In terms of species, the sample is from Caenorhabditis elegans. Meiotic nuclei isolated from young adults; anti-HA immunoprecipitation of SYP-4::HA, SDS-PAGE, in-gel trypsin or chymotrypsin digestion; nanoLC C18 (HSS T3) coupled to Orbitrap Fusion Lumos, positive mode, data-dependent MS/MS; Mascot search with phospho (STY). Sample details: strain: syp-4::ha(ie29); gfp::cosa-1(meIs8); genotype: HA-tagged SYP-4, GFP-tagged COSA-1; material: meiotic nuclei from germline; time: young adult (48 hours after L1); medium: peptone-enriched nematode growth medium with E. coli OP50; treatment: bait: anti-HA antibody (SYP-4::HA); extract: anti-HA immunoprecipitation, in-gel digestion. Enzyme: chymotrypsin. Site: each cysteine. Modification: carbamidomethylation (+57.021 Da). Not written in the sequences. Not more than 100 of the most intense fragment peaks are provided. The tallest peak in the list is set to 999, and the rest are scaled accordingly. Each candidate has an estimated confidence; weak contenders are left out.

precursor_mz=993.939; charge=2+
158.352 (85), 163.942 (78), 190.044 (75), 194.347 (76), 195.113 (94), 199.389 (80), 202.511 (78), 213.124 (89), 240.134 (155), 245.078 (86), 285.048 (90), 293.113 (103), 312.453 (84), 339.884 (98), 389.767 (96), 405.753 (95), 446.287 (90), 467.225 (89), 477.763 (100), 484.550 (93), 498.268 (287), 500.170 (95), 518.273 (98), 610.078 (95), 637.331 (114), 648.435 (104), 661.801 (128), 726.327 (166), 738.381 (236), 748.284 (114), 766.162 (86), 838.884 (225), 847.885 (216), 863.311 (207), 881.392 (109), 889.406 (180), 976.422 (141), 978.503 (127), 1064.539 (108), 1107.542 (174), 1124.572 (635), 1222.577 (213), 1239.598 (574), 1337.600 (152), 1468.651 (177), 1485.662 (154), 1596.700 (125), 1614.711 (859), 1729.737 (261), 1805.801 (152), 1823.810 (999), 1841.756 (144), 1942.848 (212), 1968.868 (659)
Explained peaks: 240.134 (b2-H2O+) | 245.078 (int(ED)) | 293.113 (y2-H2O+) | 467.225 (y3+) | 498.268 (y8++) | 637.331 (y5+) | 738.381 (y6+) | 748.284 (b6+) | 838.884 (b14++) | 863.311 (b7+) | 978.503 (y8-NH3+) | 1107.542 (y9-NH3+) | 1124.572 (y9+) | 1222.577 (y10-NH3+) | 1239.598 (y10+) | 1337.600 (y11-NH3+) | 1468.651 (y12-NH3+) | 1485.662 (y12+) | 1596.700 (y13-H2O+) | 1614.711 (y13+) | 1729.737 (y14+) | 1805.801 (b15+) | 1841.756 (y15-NH3+)
Proposed peptides:
  KEDEMDDETRTAVREY, almost certain, 99%
Mods: none | Calculated mass: 1985.8636 Da | Intensity explained: 53% | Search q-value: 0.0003 | Protein: NUC153 domain-containing protein (CELE_F58B3.4, Q20969) | Location: 272-287 | Organism: Caenorhabditis elegans